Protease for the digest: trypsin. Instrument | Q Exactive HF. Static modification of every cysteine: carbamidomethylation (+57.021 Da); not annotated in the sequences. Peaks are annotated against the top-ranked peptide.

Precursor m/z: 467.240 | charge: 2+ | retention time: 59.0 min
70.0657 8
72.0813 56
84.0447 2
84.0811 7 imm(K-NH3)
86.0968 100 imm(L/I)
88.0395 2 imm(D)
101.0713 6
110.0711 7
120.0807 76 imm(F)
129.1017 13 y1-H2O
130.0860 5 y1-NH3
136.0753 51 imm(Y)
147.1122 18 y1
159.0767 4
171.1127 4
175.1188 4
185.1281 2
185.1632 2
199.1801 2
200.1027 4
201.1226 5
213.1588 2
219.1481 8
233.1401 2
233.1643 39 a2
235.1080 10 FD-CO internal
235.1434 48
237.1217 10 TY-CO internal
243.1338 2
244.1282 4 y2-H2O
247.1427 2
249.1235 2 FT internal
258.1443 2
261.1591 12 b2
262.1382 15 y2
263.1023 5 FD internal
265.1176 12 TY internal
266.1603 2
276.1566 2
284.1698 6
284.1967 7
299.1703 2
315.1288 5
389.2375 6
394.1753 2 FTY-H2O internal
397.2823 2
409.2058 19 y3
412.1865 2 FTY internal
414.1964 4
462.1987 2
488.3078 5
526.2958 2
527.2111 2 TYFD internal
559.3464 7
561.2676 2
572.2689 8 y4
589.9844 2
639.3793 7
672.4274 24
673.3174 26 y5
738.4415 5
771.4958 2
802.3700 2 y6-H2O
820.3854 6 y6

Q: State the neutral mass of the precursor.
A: 932.465 Da, which is the difference m/z − 1.00728 multiplied by 2.

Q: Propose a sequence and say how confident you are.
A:
#1 LFTYFDK (prob. 0.99)

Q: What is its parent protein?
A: Uncharacterized protein (100118531, A0A7M6UVR8), residues 471 to 477 (not unique: other genes encoding it, 1).

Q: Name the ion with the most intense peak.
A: m/z 86.0968: imm(L/I), the immonium ion of leucine or isoleucine.

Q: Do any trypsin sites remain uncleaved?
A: None.

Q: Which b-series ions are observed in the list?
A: b2.